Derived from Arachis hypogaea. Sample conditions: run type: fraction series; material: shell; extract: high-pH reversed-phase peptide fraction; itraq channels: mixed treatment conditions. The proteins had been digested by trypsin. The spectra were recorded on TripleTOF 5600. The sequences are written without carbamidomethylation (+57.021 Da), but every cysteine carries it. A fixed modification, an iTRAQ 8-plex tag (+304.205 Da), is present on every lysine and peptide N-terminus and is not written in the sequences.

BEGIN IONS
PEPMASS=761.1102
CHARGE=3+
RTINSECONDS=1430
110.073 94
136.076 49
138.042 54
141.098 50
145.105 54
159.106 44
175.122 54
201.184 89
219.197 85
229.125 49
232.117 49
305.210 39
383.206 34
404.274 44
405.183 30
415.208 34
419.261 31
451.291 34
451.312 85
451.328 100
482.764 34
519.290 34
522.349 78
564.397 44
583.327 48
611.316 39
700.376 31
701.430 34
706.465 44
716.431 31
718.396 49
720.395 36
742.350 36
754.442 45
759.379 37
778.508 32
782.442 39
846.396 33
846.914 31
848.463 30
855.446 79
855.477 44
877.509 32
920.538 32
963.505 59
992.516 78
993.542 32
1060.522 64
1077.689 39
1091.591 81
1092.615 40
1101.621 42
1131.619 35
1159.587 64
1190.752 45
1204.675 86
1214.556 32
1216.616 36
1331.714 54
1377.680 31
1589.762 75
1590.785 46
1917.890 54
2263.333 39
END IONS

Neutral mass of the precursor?
(m/z − 1.00728) × 3 = 2280.309 Da.

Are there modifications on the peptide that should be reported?
None.

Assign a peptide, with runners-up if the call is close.
ALNDHHVLLEGTLLK 99%

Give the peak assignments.
110.073 immonium H
305.210 tag ion
451.312 y1
564.397 y2
700.376 b4-18
718.396 b4
855.477 b5
992.516 b6
1077.689 y7
1091.591 b7
1190.752 y8
1204.675 b8